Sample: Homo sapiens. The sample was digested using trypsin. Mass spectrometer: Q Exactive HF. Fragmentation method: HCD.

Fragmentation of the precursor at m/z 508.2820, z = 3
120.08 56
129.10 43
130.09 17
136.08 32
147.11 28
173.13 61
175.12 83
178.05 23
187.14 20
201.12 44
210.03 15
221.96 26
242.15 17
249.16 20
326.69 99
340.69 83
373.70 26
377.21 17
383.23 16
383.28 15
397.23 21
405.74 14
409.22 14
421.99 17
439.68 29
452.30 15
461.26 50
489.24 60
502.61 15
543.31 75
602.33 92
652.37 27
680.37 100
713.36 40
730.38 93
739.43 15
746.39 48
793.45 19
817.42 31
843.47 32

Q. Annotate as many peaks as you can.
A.
- y1 +R, 175.12
- y4 +AQD, 489.24
- y5 +L, 602.33
- y6 +Q, 730.38
- y7 +L, 843.47
- b3 +RLL, 383.28
- b4 +C[Carbamidomethyl], 543.31
- b5 +H, 680.37
- b5^2+, 340.69
- b6 +L, 793.45
- b6^2+, 397.23
- b7^2+ +Q, 461.26
- y6-NH3, 713.36
- a5, 652.37
- p-NH3^3+, 502.61
- internal LQ, 242.15

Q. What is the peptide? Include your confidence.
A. {"RLLC[Carbamidomethyl]HLQLAQDR": "firm, 99%"}

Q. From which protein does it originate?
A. Cyclin-I2 (CCNI2, Q6ZMN8), residues 121 to 132.